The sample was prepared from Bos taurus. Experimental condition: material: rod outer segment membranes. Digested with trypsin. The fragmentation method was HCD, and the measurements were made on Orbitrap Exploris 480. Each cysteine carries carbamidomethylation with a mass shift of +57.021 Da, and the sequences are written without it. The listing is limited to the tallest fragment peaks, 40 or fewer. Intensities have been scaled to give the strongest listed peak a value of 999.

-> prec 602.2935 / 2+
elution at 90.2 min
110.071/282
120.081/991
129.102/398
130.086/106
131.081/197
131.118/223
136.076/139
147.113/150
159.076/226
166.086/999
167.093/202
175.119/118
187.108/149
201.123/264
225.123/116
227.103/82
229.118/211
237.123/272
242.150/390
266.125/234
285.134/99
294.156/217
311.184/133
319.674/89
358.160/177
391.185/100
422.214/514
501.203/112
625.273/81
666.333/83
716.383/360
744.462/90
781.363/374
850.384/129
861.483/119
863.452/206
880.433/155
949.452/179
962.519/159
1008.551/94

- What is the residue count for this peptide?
  It contains 11 residues.

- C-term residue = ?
  That is phenylalanine (F).

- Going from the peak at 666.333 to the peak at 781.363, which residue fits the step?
  Measured gap 115.030 versus residue mass 115.027: a match to aspartate (D).

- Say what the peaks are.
  110.071 (immonium H) | 120.081 (immonium F) | 129.102 (a2+) | 131.081 (int(SA-CO)) | 159.076 (int(SA)) | 166.086 (y1+) | 187.108 (int(VS)) | 237.123 (y2+) | 266.125 (int(HQ)) | 294.156 (b3+) | 391.185 (b7++) | 422.214 (b4+) | 666.333 (b6+) | 781.363 (b7+) | 880.433 (b8+) | 949.452 (b9-H2O+)

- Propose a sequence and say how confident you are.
  1) GVHQPFDVSAF: near certain, 99%

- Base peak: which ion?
  That's y1+ at m/z 166.086, in other words the last residue (F), charge 1+.